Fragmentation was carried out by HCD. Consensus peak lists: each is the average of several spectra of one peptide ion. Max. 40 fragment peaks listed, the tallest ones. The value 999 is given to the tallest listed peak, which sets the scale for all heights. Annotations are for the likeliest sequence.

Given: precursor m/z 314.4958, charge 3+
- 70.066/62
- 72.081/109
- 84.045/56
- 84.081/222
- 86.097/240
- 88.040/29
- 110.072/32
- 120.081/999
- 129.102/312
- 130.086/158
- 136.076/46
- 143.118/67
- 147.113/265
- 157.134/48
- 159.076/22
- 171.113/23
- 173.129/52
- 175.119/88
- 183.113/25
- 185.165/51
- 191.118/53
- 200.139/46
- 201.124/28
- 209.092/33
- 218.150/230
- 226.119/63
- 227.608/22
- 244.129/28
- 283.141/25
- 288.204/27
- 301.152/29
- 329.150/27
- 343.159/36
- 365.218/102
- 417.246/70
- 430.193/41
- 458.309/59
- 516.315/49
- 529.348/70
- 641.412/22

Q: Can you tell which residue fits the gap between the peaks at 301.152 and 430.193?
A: The gap is 129.041, which matches glutamate (E), residue mass 129.043.

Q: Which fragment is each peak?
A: y1 at 147.113 | y2 at 218.150 | y3 at 365.218 | y3 2+ at 183.113 | b2 at 244.129 | b3 at 301.152 | b4 at 430.193 | y1-H2O at 129.102 | y1-NH3 at 130.086 | y2-H2O at 200.139 | y2-NH3 at 201.124 | b2-H2O at 226.119 | b3-H2O at 283.141 | a1 at 88.040 | E-H2O immonium at 84.045 | K-NH3 immonium at 84.081 | F immonium at 120.081

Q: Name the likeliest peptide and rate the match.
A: DKGEFFAK (0.99)

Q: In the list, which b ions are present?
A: b2, b3 and b4.